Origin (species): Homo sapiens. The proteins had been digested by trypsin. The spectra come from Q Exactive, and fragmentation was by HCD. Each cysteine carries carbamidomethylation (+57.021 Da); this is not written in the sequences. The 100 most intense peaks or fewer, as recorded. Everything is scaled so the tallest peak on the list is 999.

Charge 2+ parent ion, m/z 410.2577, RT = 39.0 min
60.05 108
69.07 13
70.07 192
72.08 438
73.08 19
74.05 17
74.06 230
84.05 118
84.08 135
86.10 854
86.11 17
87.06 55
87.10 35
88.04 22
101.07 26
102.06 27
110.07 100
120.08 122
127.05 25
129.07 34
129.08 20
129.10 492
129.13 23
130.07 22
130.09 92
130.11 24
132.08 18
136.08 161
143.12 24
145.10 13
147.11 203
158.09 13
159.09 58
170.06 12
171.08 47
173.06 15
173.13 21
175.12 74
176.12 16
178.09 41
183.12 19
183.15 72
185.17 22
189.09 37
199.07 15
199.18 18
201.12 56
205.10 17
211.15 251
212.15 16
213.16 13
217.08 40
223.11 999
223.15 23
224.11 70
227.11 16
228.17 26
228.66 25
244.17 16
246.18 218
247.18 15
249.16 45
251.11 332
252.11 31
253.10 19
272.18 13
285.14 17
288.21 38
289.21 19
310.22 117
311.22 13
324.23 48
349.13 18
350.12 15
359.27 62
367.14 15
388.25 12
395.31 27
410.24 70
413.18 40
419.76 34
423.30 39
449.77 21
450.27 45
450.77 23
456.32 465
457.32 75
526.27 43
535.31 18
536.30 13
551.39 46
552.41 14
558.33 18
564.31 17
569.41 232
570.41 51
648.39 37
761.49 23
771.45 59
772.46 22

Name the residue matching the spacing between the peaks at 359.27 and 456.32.
The gap is 97.05, which matches proline (P), residue mass 97.05.

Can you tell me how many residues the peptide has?
A total of 7 residues.

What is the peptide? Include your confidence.
SYIPLVK
How sure: 0.98

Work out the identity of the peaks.
- 147.11: y1
- 246.18: y2
- 359.27: y3
- 456.32: y4
- 228.66: y4++
- 569.41: y5
- 251.11: b2
- 129.10: y1-H2O
- 130.09: y1-NH3
- 228.17: y2-H2O
- 60.05: a1
- 223.11: a2
- 183.15: int. IP-CO
- 185.17: int. LV-CO
- 211.15: int. IP
- 213.16: int. LV
- 310.22: int. PLV
- 324.23: int. IPL
- 423.30: int. IPLV
- 70.07: imm. P
- 72.08: imm. V
- 84.08: imm. K-NH3
- 86.10: imm. L/I
- 136.08: imm. Y
- 73.08: imm. V isotope
- 87.10: imm. L/I isotope
- 212.15: int. IP isotope
- 224.11: a2 isotope
- 252.11: b2 isotope
- 570.41: y5 isotope

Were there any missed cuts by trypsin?
Zero missed sites.